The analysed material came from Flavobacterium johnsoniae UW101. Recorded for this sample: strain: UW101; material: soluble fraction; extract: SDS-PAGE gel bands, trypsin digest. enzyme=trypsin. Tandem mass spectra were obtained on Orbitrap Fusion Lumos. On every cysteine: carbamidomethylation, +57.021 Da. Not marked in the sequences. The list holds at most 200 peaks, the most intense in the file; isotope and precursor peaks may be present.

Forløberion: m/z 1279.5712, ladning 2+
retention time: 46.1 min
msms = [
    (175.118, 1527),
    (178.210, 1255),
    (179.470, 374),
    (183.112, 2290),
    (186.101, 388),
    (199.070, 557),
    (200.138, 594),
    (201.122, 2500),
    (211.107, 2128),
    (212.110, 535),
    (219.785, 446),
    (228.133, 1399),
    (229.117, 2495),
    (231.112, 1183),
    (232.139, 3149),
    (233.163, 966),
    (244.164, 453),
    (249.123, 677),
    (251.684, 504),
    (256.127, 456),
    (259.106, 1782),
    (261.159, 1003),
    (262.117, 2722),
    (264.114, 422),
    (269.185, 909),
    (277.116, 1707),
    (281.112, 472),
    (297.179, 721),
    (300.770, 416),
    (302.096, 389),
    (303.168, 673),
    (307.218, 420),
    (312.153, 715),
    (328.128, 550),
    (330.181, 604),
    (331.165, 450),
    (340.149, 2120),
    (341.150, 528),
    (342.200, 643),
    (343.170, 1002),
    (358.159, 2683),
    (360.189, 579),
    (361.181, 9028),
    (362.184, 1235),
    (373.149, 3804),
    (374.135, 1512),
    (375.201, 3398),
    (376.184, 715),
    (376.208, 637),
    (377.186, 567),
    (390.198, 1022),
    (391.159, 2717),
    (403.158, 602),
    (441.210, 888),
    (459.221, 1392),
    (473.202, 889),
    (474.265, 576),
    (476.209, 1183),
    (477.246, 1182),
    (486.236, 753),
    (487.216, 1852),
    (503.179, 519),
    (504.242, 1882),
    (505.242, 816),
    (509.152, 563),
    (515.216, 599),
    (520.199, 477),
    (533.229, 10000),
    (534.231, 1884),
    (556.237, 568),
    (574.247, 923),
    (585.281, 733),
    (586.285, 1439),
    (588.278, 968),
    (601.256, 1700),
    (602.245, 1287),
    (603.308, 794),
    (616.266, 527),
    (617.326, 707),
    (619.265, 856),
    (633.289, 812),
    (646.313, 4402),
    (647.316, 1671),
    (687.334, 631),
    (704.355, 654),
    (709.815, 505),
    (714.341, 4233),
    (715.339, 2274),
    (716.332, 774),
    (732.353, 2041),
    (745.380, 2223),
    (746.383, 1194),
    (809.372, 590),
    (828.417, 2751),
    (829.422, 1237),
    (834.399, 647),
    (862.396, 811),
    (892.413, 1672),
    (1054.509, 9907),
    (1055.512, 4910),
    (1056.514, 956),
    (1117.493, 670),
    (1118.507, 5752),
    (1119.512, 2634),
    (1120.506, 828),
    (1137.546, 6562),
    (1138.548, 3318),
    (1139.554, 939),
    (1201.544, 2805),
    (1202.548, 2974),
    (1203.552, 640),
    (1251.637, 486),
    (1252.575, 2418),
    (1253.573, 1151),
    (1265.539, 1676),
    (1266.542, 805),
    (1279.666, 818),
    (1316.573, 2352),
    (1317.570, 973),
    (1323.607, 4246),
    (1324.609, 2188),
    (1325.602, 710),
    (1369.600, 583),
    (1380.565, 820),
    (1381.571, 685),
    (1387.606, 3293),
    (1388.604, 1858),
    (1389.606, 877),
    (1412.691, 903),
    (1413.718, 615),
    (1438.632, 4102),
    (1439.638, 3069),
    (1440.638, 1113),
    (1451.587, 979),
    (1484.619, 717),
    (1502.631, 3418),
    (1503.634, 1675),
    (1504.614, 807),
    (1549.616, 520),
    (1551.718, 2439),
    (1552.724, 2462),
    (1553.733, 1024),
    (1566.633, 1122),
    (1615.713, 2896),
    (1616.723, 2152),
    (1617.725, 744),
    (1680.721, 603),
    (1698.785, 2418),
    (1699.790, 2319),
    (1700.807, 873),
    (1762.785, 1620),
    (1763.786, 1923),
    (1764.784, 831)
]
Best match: EVEFNLFLDADM(+15.99)PEM(+15.99)VIGDEGR
Estimated confidence: 99%
Monoisotopic mass: 2557.1353 Da | Precursor mass error: -2.9 ppm | Bond coverage: 16 of 21 | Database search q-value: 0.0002 | Protein's organism: Flavobacterium johnsoniae | Measured neutral mass: 2557.128 Da | Order not fixed by the main ion series: E1-V2, F4-N5, F7-L8, D9-A10, P13-E14
Peak annotations: 175.118 (y1) | 201.122 (a2) | 211.107 (b2-H2O) | 212.110 (b2-H2O iso1) | 229.117 (b2) | 232.139 (y2) | 302.096 (internal DAD) | 340.149 (b3-H2O) | 341.150 (b3-H2O iso1) | 343.170 (y3-H2O) | 358.159 (b3) | 361.181 (y3) | 362.184 (y3 iso1) | 373.149 (internal EFN-H2O) | 374.135 (internal M(+15.99)PE) | 375.201 (internal FNL) | 376.184 (internal VEF) | 376.208 (internal FNL iso1) | 391.159 (internal EFN) | 473.202 (internal PEM(+15.99)V) | 476.209 (y4) | 487.216 (b4-H2O) | 504.242 (internal EFNL) | 505.242 (internal EFNL iso1) | 515.216 (y5-H2O) | 533.229 (y5) | 534.231 (y5 iso1) | 586.285 (internal PEM(+15.99)VI) | 601.256 (b5-H2O) | 602.245 (b5-NH3) | 619.265 (b5) | 646.313 (y6) | 647.316 (y6 iso1) | 704.355 (a6) | 714.341 (b6-H2O) | 715.339 (b6-H2O iso1) | 732.353 (b6) | 745.380 (y7) | 746.383 (y7 iso1) | 828.417 (y8-CH4SO) | 829.422 (y8-CH4SO iso1) | 862.396 (b7-NH3) | 892.413 (y8) | 1054.509 (y10-CH4SO) | 1055.512 (y10-CH4SO iso1) | 1056.514 (y10-CH4SO iso2) | 1118.507 (y10) | 1119.512 (y10 iso1) | 1120.506 (y10 iso2) | 1201.544 (y11-CH4SO) | 1202.548 (y11-CH4SO iso1) | 1203.552 (y11-CH4SO iso2) | 1265.539 (y11) | 1266.542 (y11 iso1) | 1316.573 (y12-CH4SO) | 1317.570 (y12-CH4SO iso1) | 1380.565 (y12) | 1381.571 (y12 iso1) | 1387.606 (y13-CH4SO) | 1388.604 (y13-CH4SO iso1) | 1389.606 (y13-CH4SO iso2) | 1502.631 (y14-CH4SO) | 1503.634 (y14-CH4SO iso1) | 1549.616 (y14-NH3) | 1566.633 (y14) | 1615.713 (y15-CH4SO) | 1616.723 (y15-CH4SO iso1) | 1617.725 (y15-CH4SO iso2) | 1762.785 (y16-CH4SO) | 1763.786 (y16-CH4SO iso1) | 1764.784 (y16-CH4SO iso2)